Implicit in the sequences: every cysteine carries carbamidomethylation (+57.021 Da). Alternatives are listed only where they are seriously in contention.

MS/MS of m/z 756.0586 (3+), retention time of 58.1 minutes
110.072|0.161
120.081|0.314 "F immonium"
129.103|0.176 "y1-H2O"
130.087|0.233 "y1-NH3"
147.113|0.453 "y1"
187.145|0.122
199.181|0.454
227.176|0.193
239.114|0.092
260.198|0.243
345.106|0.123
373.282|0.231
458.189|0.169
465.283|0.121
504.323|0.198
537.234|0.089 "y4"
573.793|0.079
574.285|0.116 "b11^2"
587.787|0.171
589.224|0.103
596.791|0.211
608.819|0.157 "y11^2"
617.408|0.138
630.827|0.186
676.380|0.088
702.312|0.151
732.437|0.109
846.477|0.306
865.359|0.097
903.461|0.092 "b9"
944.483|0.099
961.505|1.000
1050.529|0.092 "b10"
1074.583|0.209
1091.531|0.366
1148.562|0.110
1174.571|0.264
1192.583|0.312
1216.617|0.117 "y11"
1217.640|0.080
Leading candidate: YAKPESGIGFPGALELVTECK
Chance of being right: 90%
Chemical formula: C102H160N24O32S | Explained intensity: 23% | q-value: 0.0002 | Measured neutral mass: 2265.154 Da | Residues whose order the peaks leave open: Y1-G9, G12-V17, T18-C20

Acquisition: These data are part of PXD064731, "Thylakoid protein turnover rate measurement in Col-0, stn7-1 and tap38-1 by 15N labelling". This one is from Arabidopsis thaliana. Experimental condition: strain: Col-0; genotype: wild type; treatment: 15N metabolic labelling. enzyme=trypsin. The measurements used Orbitrap Exploris 240 as the mass spectrometer and HCD for fragmentation.